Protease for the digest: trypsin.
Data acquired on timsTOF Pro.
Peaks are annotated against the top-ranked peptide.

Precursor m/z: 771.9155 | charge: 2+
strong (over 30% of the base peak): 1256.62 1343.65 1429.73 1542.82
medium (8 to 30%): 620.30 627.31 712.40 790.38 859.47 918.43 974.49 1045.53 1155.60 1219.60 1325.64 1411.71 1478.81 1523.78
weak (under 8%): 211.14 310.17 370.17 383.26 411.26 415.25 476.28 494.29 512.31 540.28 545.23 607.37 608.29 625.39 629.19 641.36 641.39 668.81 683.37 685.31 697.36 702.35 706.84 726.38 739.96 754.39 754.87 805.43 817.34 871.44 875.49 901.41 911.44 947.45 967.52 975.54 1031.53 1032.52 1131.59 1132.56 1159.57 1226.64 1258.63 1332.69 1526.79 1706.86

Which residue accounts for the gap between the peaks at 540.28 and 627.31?
Observed difference: 87.03. Matching residue: serine (S). Residue mass: 87.03.

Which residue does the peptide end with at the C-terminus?
It is lysine (K).

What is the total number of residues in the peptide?
Residues: 13.

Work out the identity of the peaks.
540.28 y4; 627.31 y5 +S; 790.38 y6 +Y; 918.43 y7 +Q; 1132.56 y9 +TI; 1219.60 y10 +S; 1332.69 y11 +L; 1429.73 y12 +P; 211.14 b2 +LP; 411.26 b4 +LS; 512.31 b5 +T; 625.39 b6 +I; 476.28 y4-CH4SO; 726.38 y6-CH4SO; 901.41 y7-NH3; 967.52 y8-CH4SO; 1155.60 y10-CH4SO; 1411.71 y12-H2O; 494.29 b5-H2O; 607.37 b6-H2O; 383.26 a4; 1542.82 precursor; 415.25 int. LSTI

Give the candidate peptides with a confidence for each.
1. LPLSTIQYSFM(+15.99)VK	high, 99%
Probable co-eluting peptide: LSSPNADFAFALYK, charge 2, m/z 772.39; its peaks: 641.36 y5; 685.31 b7; 712.40 y6; 859.47 y7; 974.49 y8; 1045.53 y9; 1159.57 y10; 1256.62 y11; 1343.65 y12